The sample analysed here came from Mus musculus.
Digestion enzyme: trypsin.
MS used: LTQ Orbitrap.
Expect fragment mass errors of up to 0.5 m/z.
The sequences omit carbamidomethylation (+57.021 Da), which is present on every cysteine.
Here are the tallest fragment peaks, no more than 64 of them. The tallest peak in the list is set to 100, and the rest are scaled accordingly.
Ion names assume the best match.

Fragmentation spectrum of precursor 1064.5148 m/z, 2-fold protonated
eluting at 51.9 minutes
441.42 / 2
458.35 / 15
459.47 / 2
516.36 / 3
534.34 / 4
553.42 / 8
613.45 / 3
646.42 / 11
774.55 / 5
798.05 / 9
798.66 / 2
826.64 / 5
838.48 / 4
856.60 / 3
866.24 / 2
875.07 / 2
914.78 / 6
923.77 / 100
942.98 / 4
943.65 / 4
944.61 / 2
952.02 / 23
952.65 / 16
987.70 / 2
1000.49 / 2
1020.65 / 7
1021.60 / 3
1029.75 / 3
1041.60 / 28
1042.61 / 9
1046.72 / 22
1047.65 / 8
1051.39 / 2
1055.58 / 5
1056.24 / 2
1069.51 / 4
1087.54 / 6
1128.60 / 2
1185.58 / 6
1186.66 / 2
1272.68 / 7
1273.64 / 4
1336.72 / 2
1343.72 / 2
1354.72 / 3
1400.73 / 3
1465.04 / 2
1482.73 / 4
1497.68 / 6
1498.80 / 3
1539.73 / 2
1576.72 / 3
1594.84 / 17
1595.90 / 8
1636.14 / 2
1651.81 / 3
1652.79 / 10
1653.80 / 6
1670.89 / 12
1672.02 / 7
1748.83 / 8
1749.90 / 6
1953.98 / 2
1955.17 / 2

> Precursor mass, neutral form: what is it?
2127.015 Da, the result of (m/z minus 1.00728) times 2.

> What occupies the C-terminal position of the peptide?
The residue is arginine (R).

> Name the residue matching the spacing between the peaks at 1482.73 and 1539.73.
Spacing 57.00 -> glycine (G), residue mass 57.02.

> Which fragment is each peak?
- 458.35: y4
- 459.47: y4 M+1
- 516.36: b7-H2O
- 534.34: b7
- 613.45: b8-H2O
- 646.42: y6
- 774.55: y7
- 798.05: y17++
- 826.64: y18++
- 838.48: b11-H2O
- 856.60: b11
- 875.07: y19++
- 923.77: y20++
- 942.98: y21-H2O++
- 952.02: y21++
- 987.70: y22++
- 1000.49: b13
- 1041.60: y10
- 1042.61: y10 M+1
- 1055.58: precursor-H2O++
- 1069.51: b14-H2O
- 1087.54: b14
- 1128.60: y11
- 1185.58: y12
- 1186.66: y12 M+1
- 1272.68: y13
- 1273.64: y13 M+1
- 1336.72: b17-H2O
- 1343.72: y14
- 1354.72: b17
- 1400.73: y15
- 1482.73: b18
- 1497.68: y16
- 1498.80: y16 M+1
- 1539.73: b19
- 1594.84: y17
- 1595.90: y17 M+1
- 1651.81: y18
- 1652.79: b20-H2O
- 1670.89: b20
- 1672.02: b20 M+1
- 1748.83: y19
- 1953.98: b23
- 1955.17: b23 M+1

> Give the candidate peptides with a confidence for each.
1. GPAGPPGPPGASGSPGLQGMPGER (99%)

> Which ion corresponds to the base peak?
The peak at m/z 923.77 is y20++: the last 20 residues (PPGPPGASGSPGLQGMPGER), charge 2+.

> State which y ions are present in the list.
y4, y6, y7, y10, y11, y12, y13, y14, y15, y16, y17, y18, y19, y20, y21 and y22.